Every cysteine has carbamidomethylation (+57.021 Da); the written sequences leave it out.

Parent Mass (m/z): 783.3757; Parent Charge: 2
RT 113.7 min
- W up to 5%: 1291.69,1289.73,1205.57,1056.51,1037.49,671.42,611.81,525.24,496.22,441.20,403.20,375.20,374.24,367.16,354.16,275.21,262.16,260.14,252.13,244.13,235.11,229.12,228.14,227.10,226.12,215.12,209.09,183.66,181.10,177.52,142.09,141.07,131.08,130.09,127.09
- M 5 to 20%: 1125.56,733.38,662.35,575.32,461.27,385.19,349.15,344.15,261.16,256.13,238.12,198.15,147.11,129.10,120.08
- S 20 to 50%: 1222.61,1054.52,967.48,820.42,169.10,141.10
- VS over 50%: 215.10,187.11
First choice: DVEPASFSASNSINK (confidence 0.99)
Calculated monoisotopic mass: 1564.7369 Da
Precursor mass error: -0.0 ppm
Explained intensity: 89%
Bond coverage: 13 of 14
Organism: Helicobacter pylori
Precursor neutral mass: 1564.737 Da
What each peak is:
- 120.08: immonium F
- 129.10: y1-H2O+
- 130.09: y1-NH3+
- 141.10: internal PA-CO
- 147.11: y1+
- 169.10: internal PA
- 187.11: a2+
- 209.09: internal EP-H2O
- 215.10: b2+
- 227.10: internal EP
- 228.14: internal IN
- 229.12: internal VE
- 235.11: internal SF
- 238.12: internal PAS-H2O
- 244.13: y2-NH3+
- 256.13: internal PAS
- 261.16: y2+
- 344.15: b3+
- 374.24: y3+
- 403.20: internal PASF
- 441.20: b4+
- 461.27: y4+
- 575.32: y5+
- 611.81: y12++
- 662.35: y6+
- 733.38: y7+
- 820.42: y8+
- 967.48: y9+
- 1037.49: y10-NH3+
- 1054.52: y10+
- 1125.56: y11+
- 1205.57: y12-NH3+
- 1222.61: y12+

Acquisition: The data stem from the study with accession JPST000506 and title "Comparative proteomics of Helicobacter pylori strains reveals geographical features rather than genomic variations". Sample conditions: organism: Helicobacter pylori. Protease: trypsin.